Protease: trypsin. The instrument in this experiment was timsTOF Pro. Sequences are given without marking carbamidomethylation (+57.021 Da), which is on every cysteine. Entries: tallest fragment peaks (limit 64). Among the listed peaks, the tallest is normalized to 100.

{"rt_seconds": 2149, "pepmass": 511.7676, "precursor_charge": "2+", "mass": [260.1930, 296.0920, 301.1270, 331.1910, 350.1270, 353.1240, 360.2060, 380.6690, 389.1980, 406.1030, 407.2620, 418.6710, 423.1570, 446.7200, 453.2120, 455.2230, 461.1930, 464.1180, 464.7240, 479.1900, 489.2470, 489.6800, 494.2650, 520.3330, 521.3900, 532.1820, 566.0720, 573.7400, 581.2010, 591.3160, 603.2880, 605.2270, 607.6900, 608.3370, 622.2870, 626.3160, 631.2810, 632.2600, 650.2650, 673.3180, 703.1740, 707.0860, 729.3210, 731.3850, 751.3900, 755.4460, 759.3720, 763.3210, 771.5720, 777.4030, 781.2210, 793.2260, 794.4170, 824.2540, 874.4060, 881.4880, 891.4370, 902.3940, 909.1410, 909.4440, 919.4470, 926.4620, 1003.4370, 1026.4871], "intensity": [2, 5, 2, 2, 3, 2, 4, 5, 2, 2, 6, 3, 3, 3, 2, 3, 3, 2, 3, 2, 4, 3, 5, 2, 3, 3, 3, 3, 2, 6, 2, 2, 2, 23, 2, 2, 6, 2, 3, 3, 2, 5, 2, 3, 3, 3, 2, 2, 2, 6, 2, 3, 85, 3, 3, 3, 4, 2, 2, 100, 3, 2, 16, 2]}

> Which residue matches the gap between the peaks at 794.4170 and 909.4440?
With a residue mass of 115.0269, aspartate (D) matches the gap of 115.0270.

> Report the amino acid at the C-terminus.
Residue: lysine (K).

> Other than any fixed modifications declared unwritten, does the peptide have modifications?
No, nothing to report.

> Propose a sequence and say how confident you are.
LDWNSFLK, probability 99%

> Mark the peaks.
909.4440: y7, 794.4170: y6, 608.3370: y5, 407.2620: y3, 591.3160: y5-17, 891.4370: y7-18, 455.2230: y7^2+, 260.1930: y2, 389.1980: y6-17^2+, 301.1270: internal-WN